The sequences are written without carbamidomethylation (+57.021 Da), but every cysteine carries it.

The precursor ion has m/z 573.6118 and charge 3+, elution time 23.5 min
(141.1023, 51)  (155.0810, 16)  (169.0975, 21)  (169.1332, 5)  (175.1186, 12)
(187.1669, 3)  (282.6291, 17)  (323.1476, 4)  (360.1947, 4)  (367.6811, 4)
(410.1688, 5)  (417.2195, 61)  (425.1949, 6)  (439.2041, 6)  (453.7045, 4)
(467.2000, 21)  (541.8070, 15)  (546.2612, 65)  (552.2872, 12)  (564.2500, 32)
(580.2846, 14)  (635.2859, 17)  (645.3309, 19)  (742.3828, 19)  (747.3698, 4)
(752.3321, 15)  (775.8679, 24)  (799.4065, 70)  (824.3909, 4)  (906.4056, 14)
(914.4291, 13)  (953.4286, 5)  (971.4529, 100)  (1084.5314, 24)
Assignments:
* 141.1023 = a2
* 155.0810 = internal-PG
* 169.0975 = b2
* 175.1186 = y1
* 323.1476 = internal-ANH
* 360.1947 = y3
* 417.2195 = y4
* 546.2612 = y5
* 564.2500 = internal-PGSANH
* 635.2859 = b7
* 645.3309 = y6
* 742.3828 = y7
* 775.8679 = y16^2
* 799.4065 = y8
* 824.3909 = y17^2
* 914.4291 = y9
* 971.4529 = y10
* 1084.5314 = y11
Rank 1: APGSANHIGDGPVEGGQR
Posterior probability: 99%
Close rivals: nothing close
PTMs: none
Elemental formula: C70H111N25O26
Calculated mass: 1717.8132 Da
Mass error: +0.2 ppm
Backbone bonds with an ion: 12 of 17
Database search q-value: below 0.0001
Protein match: Uncharacterized protein (NMQ05_10755, A0ACD4B292)
Observed mass: 1717.814 Da
Stretches of unproven order: G3-H7, G16-Q17

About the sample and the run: The biological source of the sample is Microbacterium sp. Sample details: strain: Viu2A. Digested with trypsin. Instrument for these spectra: Q Exactive HF.